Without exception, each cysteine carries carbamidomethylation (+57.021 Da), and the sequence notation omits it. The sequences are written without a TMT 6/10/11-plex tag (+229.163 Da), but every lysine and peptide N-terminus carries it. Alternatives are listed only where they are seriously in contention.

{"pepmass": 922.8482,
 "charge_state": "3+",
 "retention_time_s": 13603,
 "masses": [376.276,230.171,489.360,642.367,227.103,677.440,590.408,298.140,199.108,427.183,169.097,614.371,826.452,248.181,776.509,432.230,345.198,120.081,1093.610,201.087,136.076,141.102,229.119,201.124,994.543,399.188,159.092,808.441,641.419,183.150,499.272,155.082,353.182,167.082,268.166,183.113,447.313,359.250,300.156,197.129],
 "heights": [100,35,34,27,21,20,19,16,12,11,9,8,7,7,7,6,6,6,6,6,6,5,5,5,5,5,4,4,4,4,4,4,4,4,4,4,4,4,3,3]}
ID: DSPLPSPAVTPEAEVEAAVSTIK, 0.99
Error: +4.5 ppm
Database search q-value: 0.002
Species: Emiliania huxleyi
Observed mass: 2765.523 Da
Fragment assignments: 141.10 -> internal-PA-CO, 169.10 -> internal-PA, 183.11 -> internal-VT-H2O, 199.11 -> internal-TP, 201.09 -> internal-EA, 201.12 -> internal-VT, 227.10 -> internal-PE, 229.12 -> internal-EV, 230.17 -> cleaved tag, 268.17 -> internal-PAV, 298.14 -> internal-PEA, 300.16 -> internal-AEV, 345.20 -> b1, 353.18 -> internal-PSPA, 359.25 -> y1-NH3, 376.28 -> y1, 399.19 -> internal-TPEA, 427.18 -> internal-PEAE, 432.23 -> b2, 489.36 -> y2, 590.41 -> y3, 614.37 -> a4, 642.37 -> b4, 677.44 -> y4, 776.51 -> y5, 808.44 -> b6-H2O, 826.45 -> b6, 994.54 -> b8, 1093.61 -> b9

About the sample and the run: The sample was obtained from Emiliania huxleyi. Protein cleavage by trypsin. Precursors were fragmented using HCD; instrument: Q Exactive HF.